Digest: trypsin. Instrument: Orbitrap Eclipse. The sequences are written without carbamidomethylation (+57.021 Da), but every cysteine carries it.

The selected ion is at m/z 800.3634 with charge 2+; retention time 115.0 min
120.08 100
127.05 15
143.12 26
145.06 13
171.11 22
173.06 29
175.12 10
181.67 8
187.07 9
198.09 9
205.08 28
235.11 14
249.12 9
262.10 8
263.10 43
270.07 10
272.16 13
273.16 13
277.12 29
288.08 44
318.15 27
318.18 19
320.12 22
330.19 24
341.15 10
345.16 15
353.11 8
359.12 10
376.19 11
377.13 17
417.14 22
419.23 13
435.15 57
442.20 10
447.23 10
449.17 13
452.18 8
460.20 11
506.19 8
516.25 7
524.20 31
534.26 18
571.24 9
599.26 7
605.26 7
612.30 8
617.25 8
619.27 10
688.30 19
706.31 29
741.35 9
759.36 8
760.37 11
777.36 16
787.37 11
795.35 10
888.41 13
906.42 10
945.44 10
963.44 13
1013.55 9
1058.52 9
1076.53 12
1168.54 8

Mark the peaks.
205.08 is y2+ +DA | 262.10 is y3+ +G | 377.13 is y4+ +D | 524.20 is y5+ +F | 795.35 is y8+ +TGL | 171.11 is b2+ +AV | 318.18 is b3+ +F | 447.23 is b4+ +E | 619.27 is b6+ +N(deam)G | 706.31 is b7+ +S | 906.42 is b9+ +VT | 963.44 is b10+ +G | 1076.53 is b11+ +L | 187.07 is y2-H2O+ | 359.12 is y4-H2O+ | 506.19 is y5-H2O+ | 688.30 is b7-H2O+ | 787.37 is b8-H2O+ | 888.41 is b9-H2O+ | 945.44 is b10-H2O+ | 1058.52 is b11-H2O+ | 143.12 is a2+ | 419.23 is a4+ | 127.05 is internal GS-H2O | 145.06 is internal GS | 173.06 is internal N(deam)G | 235.11 is internal FD-CO | 249.12 is internal FE-CO | 263.10 is internal FD | 272.16 is internal TGL | 277.12 is internal FE | 288.08 is internal DGD | 320.12 is internal FDG | 376.19 is internal VFE | 435.15 is internal FDGD | 449.17 is internal FEN(deam)G | 120.08 is immonium F

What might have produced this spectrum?
AVFEN(deam)GSVTGLFDGDA
Posterior probability: 95%